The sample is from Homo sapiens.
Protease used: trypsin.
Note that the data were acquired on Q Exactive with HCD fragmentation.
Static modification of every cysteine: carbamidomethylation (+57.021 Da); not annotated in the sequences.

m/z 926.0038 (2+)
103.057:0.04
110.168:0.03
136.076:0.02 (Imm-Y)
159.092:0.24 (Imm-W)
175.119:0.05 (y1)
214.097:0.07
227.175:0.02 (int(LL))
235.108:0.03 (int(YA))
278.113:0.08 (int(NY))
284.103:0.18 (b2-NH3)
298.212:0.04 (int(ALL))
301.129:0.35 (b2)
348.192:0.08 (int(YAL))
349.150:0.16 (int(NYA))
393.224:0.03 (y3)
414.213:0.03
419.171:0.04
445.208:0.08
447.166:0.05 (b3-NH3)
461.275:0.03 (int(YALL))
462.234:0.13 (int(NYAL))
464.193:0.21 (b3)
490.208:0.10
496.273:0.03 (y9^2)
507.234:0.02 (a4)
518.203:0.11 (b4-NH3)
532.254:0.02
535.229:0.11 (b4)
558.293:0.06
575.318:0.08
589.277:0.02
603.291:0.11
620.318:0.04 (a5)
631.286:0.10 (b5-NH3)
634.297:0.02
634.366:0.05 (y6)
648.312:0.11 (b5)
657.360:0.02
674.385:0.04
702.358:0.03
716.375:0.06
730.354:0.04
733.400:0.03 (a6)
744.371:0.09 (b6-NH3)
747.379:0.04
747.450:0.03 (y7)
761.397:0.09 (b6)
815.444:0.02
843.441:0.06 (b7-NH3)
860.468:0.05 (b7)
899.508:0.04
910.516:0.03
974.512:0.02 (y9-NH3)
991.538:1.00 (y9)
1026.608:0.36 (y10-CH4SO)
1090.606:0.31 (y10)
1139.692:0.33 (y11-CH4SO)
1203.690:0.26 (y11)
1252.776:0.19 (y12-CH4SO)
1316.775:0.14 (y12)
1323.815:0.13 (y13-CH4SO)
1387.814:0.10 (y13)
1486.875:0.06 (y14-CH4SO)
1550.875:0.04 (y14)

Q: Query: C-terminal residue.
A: R (arginine).

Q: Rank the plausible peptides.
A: WNYALLVPM[+15.9949]LGLAAFR, probability 99%

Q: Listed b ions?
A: b2, b3, b4, b5, b6 and b7.

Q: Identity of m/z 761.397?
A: m/z 761.397, ion b6, the first 6 residues (WNYALL), charge 1+.